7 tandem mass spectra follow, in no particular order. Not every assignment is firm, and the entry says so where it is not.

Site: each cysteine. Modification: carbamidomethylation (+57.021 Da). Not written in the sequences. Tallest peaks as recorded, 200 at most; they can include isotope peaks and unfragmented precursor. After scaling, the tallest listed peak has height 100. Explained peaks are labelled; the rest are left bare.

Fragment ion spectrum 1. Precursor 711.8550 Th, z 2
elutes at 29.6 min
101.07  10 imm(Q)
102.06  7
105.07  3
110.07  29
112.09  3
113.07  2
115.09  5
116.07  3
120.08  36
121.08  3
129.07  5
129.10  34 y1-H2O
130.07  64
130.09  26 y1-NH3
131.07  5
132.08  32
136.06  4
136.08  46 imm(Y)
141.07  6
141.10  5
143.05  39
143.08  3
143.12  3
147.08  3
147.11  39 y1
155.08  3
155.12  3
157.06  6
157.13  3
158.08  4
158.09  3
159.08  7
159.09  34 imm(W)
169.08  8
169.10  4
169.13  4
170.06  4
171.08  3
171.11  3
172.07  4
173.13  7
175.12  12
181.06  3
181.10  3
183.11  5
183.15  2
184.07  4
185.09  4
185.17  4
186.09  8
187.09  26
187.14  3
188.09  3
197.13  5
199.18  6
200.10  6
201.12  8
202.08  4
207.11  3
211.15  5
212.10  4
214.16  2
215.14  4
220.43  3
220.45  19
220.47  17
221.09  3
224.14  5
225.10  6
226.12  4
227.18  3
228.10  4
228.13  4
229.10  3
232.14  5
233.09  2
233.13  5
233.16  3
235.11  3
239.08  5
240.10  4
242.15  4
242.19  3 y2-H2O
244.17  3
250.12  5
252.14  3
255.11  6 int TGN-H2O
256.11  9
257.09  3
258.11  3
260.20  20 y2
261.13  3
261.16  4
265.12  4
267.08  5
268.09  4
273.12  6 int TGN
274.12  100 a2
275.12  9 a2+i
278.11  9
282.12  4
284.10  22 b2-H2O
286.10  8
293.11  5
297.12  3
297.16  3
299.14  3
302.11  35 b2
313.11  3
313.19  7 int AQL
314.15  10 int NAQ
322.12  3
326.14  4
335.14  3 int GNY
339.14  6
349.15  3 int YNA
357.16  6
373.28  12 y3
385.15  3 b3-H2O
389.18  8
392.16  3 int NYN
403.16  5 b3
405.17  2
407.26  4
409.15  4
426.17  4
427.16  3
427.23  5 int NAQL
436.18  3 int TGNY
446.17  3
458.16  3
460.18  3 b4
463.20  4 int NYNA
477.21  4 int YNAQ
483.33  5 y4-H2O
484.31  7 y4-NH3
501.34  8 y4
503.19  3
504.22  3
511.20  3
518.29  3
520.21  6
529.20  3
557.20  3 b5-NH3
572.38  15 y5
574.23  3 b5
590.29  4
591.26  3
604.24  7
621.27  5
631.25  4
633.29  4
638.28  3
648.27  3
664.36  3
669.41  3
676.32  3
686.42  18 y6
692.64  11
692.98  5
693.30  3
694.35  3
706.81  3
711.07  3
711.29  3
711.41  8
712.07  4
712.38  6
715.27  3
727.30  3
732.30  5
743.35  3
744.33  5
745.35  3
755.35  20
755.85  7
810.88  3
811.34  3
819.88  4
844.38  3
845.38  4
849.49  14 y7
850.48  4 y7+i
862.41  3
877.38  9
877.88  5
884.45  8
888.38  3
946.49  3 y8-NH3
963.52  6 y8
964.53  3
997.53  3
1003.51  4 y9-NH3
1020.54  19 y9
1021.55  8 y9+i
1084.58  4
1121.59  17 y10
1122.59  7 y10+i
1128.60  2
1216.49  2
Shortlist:
* DWTGNYNAQLLK [0.99]

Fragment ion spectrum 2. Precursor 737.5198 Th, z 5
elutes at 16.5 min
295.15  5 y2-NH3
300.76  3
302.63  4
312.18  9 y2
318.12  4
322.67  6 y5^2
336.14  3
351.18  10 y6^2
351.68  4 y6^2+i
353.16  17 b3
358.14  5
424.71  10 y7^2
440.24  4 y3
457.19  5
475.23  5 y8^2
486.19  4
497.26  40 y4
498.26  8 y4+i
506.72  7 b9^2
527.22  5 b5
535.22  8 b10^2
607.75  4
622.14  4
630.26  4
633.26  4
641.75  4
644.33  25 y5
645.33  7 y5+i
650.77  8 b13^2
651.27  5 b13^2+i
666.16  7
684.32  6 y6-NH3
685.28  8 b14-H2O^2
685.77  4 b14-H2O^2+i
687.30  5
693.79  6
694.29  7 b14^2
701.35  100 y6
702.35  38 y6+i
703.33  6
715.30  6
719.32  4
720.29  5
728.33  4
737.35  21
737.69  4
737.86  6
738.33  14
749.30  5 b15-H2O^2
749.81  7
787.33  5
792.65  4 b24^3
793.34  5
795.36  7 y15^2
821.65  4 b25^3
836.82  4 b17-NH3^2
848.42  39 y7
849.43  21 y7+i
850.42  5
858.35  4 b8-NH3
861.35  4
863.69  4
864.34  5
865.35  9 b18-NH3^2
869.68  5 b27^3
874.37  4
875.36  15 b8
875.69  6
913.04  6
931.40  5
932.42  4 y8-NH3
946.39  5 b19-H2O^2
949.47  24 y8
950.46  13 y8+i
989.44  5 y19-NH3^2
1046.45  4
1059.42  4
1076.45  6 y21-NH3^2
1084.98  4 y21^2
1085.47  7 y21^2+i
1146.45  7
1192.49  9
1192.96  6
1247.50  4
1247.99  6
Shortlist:
* SHQSSYGQHGSGSSQSSGYGQHGSSSGQTFGFGQHR [0.99]

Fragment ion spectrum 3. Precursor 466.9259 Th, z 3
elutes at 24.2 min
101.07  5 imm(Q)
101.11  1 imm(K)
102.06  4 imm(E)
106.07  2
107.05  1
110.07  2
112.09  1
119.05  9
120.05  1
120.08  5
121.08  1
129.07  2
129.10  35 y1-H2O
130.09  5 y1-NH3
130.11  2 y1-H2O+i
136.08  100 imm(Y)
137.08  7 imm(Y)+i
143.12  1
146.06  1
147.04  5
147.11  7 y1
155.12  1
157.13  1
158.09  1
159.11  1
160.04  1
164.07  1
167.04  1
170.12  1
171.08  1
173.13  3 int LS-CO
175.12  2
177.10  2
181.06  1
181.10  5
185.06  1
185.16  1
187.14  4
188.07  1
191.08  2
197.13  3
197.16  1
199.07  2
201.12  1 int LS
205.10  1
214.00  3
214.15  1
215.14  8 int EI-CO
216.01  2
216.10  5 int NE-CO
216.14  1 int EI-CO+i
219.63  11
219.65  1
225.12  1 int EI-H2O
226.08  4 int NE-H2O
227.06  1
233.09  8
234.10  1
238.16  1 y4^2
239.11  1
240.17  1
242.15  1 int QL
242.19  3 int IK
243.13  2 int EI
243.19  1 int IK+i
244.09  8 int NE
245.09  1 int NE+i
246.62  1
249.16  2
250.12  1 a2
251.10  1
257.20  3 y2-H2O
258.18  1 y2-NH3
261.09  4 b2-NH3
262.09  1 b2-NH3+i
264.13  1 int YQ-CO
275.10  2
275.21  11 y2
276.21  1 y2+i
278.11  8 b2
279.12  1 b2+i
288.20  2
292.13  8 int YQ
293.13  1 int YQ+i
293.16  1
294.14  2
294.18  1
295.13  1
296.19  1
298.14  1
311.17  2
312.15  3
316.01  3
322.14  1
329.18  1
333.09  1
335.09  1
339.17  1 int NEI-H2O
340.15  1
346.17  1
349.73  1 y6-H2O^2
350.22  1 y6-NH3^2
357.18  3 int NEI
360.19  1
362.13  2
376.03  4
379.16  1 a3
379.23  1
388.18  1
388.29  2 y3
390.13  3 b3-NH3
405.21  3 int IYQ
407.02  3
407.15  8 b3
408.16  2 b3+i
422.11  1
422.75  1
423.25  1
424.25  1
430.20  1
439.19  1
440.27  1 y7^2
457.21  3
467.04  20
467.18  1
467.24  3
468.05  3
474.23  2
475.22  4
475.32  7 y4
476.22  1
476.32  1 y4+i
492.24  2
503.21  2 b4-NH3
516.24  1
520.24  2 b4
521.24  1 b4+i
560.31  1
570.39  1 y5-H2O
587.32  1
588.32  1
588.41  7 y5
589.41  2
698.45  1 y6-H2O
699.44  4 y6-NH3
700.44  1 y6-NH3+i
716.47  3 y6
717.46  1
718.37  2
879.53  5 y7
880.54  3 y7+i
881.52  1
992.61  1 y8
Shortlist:
* YNEIYQLSIKK [0.99]

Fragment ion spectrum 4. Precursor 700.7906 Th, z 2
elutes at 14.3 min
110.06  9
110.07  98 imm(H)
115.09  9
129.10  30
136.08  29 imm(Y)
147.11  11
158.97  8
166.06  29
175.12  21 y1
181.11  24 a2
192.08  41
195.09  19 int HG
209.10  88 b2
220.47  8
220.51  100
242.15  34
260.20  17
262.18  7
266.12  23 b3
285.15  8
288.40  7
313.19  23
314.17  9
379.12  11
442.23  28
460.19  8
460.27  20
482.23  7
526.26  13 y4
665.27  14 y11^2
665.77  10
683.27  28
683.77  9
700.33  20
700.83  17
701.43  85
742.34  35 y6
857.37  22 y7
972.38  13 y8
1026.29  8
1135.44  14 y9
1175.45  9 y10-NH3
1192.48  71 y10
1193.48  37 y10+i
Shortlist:
* AHGYDDSEYSTR [0.99]

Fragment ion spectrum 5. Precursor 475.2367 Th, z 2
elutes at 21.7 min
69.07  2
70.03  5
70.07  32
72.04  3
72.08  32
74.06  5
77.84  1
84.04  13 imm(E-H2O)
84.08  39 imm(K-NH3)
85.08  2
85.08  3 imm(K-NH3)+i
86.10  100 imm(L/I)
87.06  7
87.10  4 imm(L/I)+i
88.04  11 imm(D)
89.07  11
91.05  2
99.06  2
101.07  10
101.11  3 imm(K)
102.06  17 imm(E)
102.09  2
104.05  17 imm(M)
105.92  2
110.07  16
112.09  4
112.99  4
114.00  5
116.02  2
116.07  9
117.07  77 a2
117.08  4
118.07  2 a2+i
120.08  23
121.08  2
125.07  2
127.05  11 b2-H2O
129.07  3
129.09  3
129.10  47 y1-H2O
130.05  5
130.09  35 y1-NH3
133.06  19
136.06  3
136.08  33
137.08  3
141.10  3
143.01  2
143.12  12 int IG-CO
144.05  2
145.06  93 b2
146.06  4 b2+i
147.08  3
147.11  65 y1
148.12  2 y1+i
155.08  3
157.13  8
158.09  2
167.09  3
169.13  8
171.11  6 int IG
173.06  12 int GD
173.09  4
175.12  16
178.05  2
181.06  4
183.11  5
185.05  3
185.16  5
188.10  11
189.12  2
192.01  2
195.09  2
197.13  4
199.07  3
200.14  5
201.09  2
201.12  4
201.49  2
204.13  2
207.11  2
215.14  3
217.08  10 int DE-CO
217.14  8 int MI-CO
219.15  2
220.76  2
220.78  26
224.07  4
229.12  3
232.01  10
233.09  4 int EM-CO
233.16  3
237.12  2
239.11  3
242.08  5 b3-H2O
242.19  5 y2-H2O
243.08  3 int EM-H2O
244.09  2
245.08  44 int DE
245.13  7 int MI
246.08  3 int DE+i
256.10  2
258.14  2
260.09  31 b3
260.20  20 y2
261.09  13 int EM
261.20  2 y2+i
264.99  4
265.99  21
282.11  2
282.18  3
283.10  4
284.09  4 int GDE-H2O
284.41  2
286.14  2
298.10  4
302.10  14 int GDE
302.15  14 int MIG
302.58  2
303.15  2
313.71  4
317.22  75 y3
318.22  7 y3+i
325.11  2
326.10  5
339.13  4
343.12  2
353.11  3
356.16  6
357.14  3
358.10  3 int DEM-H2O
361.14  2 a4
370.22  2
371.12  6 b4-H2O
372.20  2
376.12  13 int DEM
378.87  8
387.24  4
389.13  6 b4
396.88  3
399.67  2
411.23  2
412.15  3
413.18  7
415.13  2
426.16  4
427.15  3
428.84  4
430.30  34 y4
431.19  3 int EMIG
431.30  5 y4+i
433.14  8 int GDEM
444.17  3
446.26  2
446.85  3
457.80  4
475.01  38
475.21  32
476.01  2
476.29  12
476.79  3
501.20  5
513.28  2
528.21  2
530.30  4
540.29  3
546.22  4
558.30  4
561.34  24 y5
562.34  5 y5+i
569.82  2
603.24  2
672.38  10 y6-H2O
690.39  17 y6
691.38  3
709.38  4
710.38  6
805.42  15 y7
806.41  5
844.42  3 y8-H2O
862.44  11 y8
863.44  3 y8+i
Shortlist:
* SGDEMIGLK [0.99]

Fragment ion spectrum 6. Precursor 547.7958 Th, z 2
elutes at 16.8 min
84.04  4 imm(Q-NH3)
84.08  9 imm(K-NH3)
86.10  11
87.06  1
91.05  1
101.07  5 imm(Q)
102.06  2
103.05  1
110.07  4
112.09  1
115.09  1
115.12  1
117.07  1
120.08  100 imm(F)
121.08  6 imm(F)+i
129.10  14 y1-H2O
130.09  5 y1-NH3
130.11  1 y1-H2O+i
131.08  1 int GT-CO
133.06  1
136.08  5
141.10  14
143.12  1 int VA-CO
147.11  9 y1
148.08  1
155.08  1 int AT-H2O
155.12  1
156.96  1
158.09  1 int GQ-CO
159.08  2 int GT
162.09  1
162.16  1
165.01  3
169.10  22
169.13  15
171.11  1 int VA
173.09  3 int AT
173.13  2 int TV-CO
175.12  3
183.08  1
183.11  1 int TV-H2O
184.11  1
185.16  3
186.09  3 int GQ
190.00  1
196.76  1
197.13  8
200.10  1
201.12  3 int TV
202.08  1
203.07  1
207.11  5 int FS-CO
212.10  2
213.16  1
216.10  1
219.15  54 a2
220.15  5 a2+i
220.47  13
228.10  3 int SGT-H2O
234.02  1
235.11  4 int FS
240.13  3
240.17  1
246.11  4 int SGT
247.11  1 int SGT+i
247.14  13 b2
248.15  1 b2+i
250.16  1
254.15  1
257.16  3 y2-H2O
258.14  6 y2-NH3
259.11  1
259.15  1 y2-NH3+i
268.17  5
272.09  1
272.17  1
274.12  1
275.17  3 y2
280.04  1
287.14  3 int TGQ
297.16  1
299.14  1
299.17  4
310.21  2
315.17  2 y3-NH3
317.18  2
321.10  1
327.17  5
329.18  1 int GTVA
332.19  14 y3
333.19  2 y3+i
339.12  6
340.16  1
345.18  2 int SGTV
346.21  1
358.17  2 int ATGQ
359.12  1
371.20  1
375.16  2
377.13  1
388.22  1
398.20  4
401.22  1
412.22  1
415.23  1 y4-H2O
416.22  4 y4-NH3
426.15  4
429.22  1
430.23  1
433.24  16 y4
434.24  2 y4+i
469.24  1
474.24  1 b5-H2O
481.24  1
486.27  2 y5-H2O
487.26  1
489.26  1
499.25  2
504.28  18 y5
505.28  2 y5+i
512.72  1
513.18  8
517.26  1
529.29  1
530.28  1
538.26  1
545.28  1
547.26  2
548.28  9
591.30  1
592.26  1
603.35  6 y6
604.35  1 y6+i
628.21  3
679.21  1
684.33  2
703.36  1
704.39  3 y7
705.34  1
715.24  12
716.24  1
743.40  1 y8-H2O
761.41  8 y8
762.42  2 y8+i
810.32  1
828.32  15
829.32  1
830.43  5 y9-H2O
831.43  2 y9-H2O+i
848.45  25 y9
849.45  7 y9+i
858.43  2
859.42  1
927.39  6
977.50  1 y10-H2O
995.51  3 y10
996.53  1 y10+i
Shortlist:
* VFSGTVATGQK [0.99]

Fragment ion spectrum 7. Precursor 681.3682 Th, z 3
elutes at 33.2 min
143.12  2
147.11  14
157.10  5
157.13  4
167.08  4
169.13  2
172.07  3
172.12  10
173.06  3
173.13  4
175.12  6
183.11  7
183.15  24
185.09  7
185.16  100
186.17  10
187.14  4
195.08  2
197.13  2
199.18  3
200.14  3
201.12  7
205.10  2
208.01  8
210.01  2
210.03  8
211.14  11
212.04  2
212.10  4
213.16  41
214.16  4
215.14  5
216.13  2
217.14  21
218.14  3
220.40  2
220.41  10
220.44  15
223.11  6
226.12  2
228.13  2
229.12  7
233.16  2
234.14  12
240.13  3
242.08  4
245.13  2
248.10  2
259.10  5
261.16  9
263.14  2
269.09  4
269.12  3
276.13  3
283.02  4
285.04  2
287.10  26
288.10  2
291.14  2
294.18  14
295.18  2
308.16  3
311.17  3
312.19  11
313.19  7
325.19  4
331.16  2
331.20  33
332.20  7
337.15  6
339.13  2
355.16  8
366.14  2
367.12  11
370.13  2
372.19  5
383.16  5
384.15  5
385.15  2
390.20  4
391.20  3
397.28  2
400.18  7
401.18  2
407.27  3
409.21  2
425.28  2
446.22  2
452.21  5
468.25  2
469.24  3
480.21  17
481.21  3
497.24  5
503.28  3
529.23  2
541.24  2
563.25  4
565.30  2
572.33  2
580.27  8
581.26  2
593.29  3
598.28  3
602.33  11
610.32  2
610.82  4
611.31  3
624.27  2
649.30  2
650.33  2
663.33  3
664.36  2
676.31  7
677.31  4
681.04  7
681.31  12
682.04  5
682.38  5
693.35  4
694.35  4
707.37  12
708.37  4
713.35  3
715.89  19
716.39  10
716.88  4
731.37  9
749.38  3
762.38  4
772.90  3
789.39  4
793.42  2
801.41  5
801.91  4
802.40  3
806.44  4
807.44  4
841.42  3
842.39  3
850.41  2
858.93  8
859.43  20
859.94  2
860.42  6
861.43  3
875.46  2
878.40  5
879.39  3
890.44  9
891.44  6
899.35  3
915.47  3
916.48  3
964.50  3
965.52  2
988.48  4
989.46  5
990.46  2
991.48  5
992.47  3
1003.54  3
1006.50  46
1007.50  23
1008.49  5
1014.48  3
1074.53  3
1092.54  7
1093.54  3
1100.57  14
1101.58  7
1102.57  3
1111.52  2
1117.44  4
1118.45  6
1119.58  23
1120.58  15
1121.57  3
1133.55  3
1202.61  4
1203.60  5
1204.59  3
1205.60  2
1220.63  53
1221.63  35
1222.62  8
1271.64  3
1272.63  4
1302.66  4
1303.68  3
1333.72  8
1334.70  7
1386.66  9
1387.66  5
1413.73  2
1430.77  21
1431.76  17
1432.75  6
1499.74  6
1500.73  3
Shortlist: no peptide assigned

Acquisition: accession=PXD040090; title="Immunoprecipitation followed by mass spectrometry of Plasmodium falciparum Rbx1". Derived from Plasmodium falciparum 3D7. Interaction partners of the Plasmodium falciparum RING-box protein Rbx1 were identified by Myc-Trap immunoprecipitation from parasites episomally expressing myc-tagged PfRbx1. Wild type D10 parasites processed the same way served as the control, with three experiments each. Sample conditions: treatment: Myc-Trap immunoprecipitation; extract: anti-Myc immunoprecipitate eluate. Cleaved with trypsin. Instrument: Q Exactive HF; fragmentation: HCD.